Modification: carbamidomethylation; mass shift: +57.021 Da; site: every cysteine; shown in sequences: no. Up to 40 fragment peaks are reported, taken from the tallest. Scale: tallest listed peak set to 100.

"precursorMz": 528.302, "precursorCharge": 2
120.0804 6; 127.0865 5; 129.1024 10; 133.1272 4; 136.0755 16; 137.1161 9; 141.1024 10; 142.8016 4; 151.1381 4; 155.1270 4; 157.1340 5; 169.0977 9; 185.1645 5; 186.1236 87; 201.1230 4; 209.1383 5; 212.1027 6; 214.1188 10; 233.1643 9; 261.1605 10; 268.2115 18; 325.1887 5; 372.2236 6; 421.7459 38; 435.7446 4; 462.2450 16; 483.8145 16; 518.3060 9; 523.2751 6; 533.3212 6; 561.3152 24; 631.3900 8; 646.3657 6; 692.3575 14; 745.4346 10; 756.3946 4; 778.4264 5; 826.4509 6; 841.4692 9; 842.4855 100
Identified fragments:
y1-18	133.1272
y1	151.1381
a2	186.1236
int. PN	212.1027
b2	214.1188
int. PNL	325.1887
y7^2	421.7459
int. PNLH	462.2450
y4	518.3060
int. PNLHV	561.3152
y5	631.3900
int. PNLHVM	692.3575
y6	745.4346
y7	842.4855
ID: NVPNLHVMK(+4) [confident]
PTMs: a SILAC label on K9 | Calculated mass: 1054.5895 Da | Bond coverage: 5 of 8 | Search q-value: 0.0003

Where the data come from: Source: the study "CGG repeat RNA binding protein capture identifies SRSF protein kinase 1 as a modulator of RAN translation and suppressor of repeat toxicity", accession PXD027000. The material is from Homo sapiens. Sample conditions: strain: HEK293T; material: cells; extract: FLAG pull-down of PP7-tagged RNA. The proteins were cleaved with trypsin. These are HCD spectra acquired on Orbitrap Fusion.